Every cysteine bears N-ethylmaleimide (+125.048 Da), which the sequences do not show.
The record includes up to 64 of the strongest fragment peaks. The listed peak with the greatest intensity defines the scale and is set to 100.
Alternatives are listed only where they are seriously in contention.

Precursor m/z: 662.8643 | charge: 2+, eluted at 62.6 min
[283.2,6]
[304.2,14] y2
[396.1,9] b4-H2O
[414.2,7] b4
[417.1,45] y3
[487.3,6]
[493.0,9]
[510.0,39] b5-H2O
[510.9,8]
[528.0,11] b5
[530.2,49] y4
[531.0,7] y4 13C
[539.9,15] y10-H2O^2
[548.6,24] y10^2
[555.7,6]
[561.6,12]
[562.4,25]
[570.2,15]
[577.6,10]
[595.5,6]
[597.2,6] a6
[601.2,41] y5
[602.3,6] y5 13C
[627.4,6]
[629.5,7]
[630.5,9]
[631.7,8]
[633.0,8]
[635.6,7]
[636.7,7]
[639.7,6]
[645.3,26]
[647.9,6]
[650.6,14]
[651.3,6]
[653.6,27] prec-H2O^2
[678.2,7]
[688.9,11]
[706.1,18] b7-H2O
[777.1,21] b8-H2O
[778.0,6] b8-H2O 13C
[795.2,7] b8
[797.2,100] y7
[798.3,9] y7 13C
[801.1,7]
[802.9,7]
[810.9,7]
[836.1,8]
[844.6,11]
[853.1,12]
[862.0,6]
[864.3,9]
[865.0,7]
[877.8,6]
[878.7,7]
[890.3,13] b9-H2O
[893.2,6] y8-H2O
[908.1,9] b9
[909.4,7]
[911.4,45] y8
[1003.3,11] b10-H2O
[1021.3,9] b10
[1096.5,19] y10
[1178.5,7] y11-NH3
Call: EVGQNPVALLER
Confidence in the match: secure, 99%
Other candidates: nothing close
Modified residues: none | Precursor error: -0.5 ppm | Share of listed intensity explained: 64%

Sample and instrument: Protease for the digest: trypsin. Spectra were acquired by CID fragmentation; the instrument was Orbitrap Fusion Lumos. The fragment scans are low resolution (about ±0.5 m/z).